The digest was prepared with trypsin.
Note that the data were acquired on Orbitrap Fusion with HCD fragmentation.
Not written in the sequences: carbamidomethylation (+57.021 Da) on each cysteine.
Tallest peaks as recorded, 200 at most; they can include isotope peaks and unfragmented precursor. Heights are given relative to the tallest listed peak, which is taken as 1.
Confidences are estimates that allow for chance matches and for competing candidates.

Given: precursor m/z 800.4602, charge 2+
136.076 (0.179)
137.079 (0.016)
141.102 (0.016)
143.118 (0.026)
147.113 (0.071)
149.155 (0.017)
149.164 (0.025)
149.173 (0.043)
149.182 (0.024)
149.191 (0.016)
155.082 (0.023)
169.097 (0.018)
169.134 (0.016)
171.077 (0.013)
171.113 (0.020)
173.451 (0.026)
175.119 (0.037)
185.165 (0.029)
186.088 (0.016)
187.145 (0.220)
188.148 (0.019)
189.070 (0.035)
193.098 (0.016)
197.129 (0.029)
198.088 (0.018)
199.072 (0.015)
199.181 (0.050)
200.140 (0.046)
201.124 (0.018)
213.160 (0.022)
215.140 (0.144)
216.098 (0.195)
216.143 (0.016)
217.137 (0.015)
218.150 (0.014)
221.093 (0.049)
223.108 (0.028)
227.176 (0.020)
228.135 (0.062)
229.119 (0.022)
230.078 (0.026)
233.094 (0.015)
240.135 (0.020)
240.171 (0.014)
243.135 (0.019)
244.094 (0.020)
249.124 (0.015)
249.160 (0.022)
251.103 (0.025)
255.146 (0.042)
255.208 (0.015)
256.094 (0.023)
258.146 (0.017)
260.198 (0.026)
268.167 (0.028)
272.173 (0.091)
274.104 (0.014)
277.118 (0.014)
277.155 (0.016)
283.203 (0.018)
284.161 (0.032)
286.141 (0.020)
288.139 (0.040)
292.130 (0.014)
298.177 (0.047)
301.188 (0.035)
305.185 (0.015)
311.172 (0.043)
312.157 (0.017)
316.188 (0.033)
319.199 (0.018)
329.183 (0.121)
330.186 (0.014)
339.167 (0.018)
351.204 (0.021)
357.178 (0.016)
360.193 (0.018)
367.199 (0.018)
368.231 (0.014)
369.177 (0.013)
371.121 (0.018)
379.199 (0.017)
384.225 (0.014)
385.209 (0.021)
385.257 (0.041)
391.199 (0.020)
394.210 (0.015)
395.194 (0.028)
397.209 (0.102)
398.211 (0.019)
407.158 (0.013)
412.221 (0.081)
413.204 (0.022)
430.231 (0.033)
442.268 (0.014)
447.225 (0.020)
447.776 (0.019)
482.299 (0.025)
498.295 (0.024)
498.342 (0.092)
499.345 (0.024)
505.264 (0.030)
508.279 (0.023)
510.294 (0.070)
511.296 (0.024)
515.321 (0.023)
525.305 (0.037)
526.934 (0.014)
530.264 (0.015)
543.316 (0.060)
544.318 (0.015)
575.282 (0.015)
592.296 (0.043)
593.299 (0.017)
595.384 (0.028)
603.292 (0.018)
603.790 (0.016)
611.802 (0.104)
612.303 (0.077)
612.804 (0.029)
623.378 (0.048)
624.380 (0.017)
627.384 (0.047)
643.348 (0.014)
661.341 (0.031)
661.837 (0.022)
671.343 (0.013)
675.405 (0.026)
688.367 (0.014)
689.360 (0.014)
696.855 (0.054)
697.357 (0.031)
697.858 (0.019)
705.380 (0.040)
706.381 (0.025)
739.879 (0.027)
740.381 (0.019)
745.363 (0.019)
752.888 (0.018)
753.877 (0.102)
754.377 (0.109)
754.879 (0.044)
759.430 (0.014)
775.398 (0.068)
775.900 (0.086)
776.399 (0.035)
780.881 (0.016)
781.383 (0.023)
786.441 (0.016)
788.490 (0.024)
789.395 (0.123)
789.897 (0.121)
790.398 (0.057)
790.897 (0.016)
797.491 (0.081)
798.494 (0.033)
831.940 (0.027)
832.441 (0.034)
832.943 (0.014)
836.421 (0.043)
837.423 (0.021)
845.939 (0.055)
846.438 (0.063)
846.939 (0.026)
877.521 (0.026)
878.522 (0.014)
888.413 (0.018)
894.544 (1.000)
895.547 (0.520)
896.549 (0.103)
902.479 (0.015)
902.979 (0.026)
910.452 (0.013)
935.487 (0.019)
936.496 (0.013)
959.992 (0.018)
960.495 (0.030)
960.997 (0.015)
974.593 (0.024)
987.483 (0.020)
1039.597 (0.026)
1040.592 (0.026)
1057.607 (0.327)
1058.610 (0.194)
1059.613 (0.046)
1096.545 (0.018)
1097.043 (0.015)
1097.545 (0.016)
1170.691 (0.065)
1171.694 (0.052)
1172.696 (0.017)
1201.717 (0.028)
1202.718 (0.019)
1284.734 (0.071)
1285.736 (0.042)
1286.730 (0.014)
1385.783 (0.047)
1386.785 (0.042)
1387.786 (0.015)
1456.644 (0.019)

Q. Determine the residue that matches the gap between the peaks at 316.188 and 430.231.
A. Taking the difference yields 114.043, in agreement with asparagine (N), residue mass 114.043.

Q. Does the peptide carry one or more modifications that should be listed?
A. None to report.

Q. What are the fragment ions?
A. 136.08 (imm Y), 137.08 (imm Y isotope), 143.12 (internal GI-CO), 155.08 (internal PG), 171.11 (internal GI), 175.12 (y1), 187.15 (a2), 188.15 (a2 isotope), 197.13 (b2-H2O), 198.09 (internal TN-H2O), 199.18 (internal IL-CO), 200.14 (internal NL-CO), 215.14 (b2), 216.10 (internal TN), 216.14 (b2 isotope), 227.18 (internal IL), 228.14 (internal NL), 243.14 (internal IE), 249.16 (internal LY-CO), 255.15 (y2-NH3), 268.17 (internal PGI), 272.17 (y2), 277.16 (internal LY), 298.18 (b3-H2O), 311.17 (internal LTN-H2O), 316.19 (b3), 329.18 (internal LTN), 330.19 (internal LTN isotope), 368.23 (y3-NH3), 385.26 (y3), 391.20 (internal NLY), 397.21 (internal PGIE), 398.21 (internal PGIE isotope), 412.22 (b4-H2O), 413.20 (b4-NH3), 430.23 (b4), 442.27 (internal LTNL), 447.78 (y8++), 498.34 (y4), 499.35 (y4 isotope), 510.29 (internal PGIEI), 511.30 (internal PGIEI isotope), 515.32 (a5), 525.31 (b5-H2O), 543.32 (b5), 544.32 (b5 isotope), 623.38 (internal PGIEIL), 624.38 (internal PGIEIL isotope), 627.38 (y5), 688.37 (b6-H2O), 797.49 (y7), 798.49 (y7 isotope), 877.52 (y8-NH3), 878.52 (y8-NH3 isotope), 894.54 (y8), 895.55 (y8 isotope), 896.55 (y8 2nd isotope), 1039.60 (y9-H2O), 1040.59 (y9-H2O isotope), 1057.61 (y9), 1058.61 (y9 isotope), 1059.61 (y9 2nd isotope), 1170.69 (y10), 1171.69 (y10 isotope), 1172.70 (y10 2nd isotope), 1284.73 (y11), 1285.74 (y11 isotope), 1286.73 (y11 2nd isotope), 1385.78 (y12), 1386.79 (y12 isotope), 1387.79 (y12 2nd isotope)

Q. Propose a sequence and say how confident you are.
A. TLTNLYPGIEILPR - 0.99

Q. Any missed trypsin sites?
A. Zero.

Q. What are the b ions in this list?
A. b2, b3, b4 and b5.